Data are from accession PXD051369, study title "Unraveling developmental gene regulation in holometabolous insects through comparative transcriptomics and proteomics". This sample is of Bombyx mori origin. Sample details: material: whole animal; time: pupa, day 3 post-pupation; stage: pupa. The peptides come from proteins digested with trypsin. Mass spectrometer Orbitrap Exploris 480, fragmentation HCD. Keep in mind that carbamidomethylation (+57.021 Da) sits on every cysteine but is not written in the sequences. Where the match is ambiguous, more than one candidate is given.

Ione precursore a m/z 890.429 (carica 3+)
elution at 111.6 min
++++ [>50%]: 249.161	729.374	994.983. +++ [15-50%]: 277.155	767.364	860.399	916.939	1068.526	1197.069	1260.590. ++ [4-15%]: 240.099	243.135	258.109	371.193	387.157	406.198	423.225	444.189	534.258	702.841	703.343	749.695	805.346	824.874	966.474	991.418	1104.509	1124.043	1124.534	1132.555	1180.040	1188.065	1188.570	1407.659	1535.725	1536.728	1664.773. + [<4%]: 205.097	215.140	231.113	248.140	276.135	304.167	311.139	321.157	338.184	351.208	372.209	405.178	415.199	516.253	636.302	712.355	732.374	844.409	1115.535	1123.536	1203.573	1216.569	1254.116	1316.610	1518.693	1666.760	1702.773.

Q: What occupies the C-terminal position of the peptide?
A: Arginine [R].

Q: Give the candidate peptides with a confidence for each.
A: YLEQFGVIADEATTMRDPFFYR, probability 99%

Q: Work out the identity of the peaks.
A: 205.097 -> internal-FG, 215.140 -> internal-LE-CO, 240.099 -> internal-EQ-H2O, 243.135 -> internal-LE, 248.140 -> internal-QF-CO, 249.161 -> a2+, 258.109 -> internal-EQ, 276.135 -> internal-QF, 277.155 -> b2+, 304.167 -> internal-FGV, 311.139 -> internal-FY, 321.157 -> y2-NH3+, 338.184 -> y2+, 371.193 -> internal-LEQ, 405.178 -> internal-EQF, 406.198 -> b3+, 534.258 -> b4+, 702.841 -> y11++, 703.343 -> y11++ iso1, 712.355 -> y5-NH3+, 729.374 -> y5+, 767.364 -> y12++, 824.874 -> y13++, 844.409 -> y6+, 860.399 -> y14++, 916.939 -> y15++, 966.474 -> y16++, 994.983 -> y17++, 1068.526 -> y18++, 1123.536 -> y19-H2O++, 1124.043 -> y19-NH3++, 1132.555 -> y19++, 1188.065 -> y20-H2O++, 1188.570 -> y20-H2O++ iso1, 1197.069 -> y20++, 1316.610 -> y10-NH3+, 1702.773 -> y14-NH3+

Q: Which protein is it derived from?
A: Phenoloxidase subunit 2 (Q27452), residues 383 to 404; the same sequence is also encoded elsewhere (other genes: 2).

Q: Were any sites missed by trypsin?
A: 1, namely after R16.

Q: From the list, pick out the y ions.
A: y2, y5, y6, y11, y12, y13, y14, y15, y16, y17, y18, y19 and y20.

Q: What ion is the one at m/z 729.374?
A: It is y5+ at m/z 729.374: the last 5 residues (PFFYR), charge 1+.